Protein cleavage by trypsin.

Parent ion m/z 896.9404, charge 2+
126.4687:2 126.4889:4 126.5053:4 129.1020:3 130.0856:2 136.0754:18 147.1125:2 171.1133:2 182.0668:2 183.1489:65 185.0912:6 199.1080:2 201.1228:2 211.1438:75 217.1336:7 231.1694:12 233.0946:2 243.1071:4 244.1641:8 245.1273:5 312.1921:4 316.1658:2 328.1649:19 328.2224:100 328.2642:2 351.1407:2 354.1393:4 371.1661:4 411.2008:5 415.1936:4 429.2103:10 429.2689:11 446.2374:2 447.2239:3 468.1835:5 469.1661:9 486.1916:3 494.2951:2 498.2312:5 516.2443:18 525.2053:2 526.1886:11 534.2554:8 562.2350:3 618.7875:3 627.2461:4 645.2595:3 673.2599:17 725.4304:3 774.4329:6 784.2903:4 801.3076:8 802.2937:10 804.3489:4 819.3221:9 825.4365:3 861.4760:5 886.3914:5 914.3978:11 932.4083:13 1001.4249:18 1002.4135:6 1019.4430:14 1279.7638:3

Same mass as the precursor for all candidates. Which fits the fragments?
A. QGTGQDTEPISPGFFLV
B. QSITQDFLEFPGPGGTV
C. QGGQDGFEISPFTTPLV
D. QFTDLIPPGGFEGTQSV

C, that is, QGGQDGFEISPFTTPLV.

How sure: confident, 99%
Fragment assignments: {"y2 +LV": 231.17, "y3 +P": 328.22, "y4 +T": 429.27, "y7 +PFT": 774.43, "y8 +S": 861.48, "b3 +QGG": 243.11, "b4 +Q": 371.17, "b5 +D": 486.19, "b8 +GFE": 819.32, "b9 +I": 932.41, "b10 +S": 1019.44, "b4-NH3": 354.14, "b5-H2O": 468.18, "b5-NH3": 469.17, "b6-H2O": 525.21, "b6-NH3": 526.19, "b7-NH3": 673.26, "b8-H2O": 801.31, "b8-NH3": 802.29, "b9-H2O": 914.40, "b10-H2O": 1001.42, "b10-NH3": 1002.41, "internal-TP-CO": 171.11, "internal-PL-CO": 183.15, "internal-SP": 185.09, "internal-TP": 199.11, "internal-IS": 201.12, "internal-PL": 211.14, "internal-PF-CO": 217.13, "internal-PF": 245.13, "internal-TPL": 312.19, "internal-GFEI": 447.22}